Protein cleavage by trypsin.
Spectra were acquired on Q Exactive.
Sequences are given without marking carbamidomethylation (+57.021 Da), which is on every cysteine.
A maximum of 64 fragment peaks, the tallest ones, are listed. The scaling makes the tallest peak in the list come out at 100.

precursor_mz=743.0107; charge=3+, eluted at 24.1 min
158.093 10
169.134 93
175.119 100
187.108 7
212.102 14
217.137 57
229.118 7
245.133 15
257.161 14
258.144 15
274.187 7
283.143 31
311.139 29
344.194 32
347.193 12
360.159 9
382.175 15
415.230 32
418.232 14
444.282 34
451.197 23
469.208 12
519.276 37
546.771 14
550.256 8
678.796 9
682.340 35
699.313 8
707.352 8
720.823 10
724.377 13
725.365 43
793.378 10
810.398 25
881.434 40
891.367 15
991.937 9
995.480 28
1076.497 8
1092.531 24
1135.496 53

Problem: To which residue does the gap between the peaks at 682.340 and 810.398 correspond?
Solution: The difference is 128.058, which corresponds to glutamine (Q), residue mass 128.059.

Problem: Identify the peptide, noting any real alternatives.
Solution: LMDQSKTSEDPNAQYTAAEK (99%)

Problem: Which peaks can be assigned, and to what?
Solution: 212.102 -> int. PN, 217.137 -> a2, 245.133 -> b2, 258.144 -> y2-18, 344.194 -> int. QSK, 347.193 -> y3, 360.159 -> b3, 418.232 -> y4, 519.276 -> y5, 546.771 -> y10(2+), 682.340 -> y6, 793.378 -> y7-17, 810.398 -> y7, 881.434 -> y8, 995.480 -> y9, 1092.531 -> y10, 1135.496 -> b10

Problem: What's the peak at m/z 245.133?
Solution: The signal at m/z 245.133 corresponds to b2, namely the first 2 residues (LM), charge 1+.